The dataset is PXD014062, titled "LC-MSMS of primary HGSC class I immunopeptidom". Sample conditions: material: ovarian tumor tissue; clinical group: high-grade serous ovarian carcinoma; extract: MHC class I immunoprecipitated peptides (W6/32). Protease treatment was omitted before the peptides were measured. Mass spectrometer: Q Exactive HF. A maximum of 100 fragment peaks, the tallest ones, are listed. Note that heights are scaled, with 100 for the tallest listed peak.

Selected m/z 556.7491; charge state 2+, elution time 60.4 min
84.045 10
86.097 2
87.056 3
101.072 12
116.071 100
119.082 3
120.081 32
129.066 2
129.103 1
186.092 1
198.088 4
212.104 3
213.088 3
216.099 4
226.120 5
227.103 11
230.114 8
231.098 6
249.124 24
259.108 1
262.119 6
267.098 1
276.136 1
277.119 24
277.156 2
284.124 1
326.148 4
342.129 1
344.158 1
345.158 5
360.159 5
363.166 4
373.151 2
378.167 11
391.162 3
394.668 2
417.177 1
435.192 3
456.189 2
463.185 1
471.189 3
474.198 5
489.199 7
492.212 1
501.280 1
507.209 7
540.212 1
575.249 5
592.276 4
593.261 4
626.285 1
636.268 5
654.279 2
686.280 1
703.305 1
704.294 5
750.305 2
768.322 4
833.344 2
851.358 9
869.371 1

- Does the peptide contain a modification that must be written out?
  No modifications to list.

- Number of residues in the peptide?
  9 residues long.

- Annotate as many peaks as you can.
  116.07 is y1 | 277.12 is b2 | 378.17 is b3 | 507.21 is b4 | 654.28 is b5 | 768.32 is b6 | 869.37 is b7 | 226.12 is y2-H2O | 227.10 is y2-NH3 | 259.11 is b2-H2O | 360.16 is b3-H2O | 489.20 is b4-H2O | 636.27 is b5-H2O | 750.31 is b6-H2O | 851.36 is b7-H2O | 249.12 is a2 | 626.29 is a5 | 198.09 is NT-H2O internal | 212.10 is TQ-H2O internal | 213.09 is ET-H2O internal | 216.10 is NT internal | 230.11 is TQ internal | 231.10 is ET internal | 262.12 is FN internal | 326.15 is NTQ-H2O internal | 344.16 is NTQ internal | 345.16 is FNT-H2O internal | 363.17 is FNT internal | 373.15 is EFN-H2O internal | 391.16 is EFN internal | 492.21 is TEFN internal | 84.05 is immonium E-H2O | 87.06 is immonium N | 101.07 is immonium Q | 120.08 is immonium F

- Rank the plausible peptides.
  FETEFNTQP
Chance of being right: 0.99
Other contenders: nothing close

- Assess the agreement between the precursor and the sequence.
  The error is +1.3 ppm, given a calculated m/z of 556.7484.